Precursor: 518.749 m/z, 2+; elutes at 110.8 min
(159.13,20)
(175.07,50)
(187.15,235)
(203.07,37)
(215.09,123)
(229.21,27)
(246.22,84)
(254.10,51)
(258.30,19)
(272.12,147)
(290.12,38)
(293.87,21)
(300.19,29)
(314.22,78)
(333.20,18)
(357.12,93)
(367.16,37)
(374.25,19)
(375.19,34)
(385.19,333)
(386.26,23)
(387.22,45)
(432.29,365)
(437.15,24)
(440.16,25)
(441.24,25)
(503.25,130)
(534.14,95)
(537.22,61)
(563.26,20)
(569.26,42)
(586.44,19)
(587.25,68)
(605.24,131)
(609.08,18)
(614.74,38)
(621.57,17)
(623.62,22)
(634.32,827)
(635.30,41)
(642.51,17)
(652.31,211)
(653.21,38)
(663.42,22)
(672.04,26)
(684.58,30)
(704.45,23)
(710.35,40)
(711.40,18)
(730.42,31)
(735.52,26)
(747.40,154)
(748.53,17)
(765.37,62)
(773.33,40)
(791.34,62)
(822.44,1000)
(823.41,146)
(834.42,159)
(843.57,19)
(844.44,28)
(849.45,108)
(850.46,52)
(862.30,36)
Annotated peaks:
- y2+ +AR, 246.22
- y3+ +W, 432.29
- y4+ +A, 503.25
- y5+ +M, 634.32
- y6+ +L, 747.40
- y7+ +S, 834.42
- b2+ +DS, 203.07
- b3+ +S, 290.12
- b5+ +LM, 534.14
- b6+ +A, 605.24
- b7+ +W, 791.34
- b8+ +A, 862.30
- y2-NH3+, 229.21
- y6-NH3+, 730.42
- b3-H2O+, 272.12
- b4-H2O+, 385.19
- b6-H2O+, 587.25
- b7-H2O+, 773.33
- b8-H2O+, 844.44
- a4+, 375.19
- immonium W, 159.13
- b4-H2O+ isotope, 386.26
- y5+ isotope, 635.30
- y6+ isotope, 748.53
Ranking:
1. DSSLMAWAR: 99%
Modifications: none | Molecular formula: C44H69N13O14S | Monoisotopic mass: 1035.4808 Da | Backbone bonds with an ion: 7 of 8 | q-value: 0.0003 | Residues whose order the peaks leave open: D1-S2

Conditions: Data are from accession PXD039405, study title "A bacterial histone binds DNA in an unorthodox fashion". The sample: organism: Bdellovibrio bacteriovorus; material: cells; extract: sucrose gradient top fraction (soluble cytosolic proteins); method: LTQ Orbitrap Velos, CID, 120 min stepped gradient. The digestion used trypsin. Method used for fragmentation: CID. Fragment tolerance: 0.5 m/z.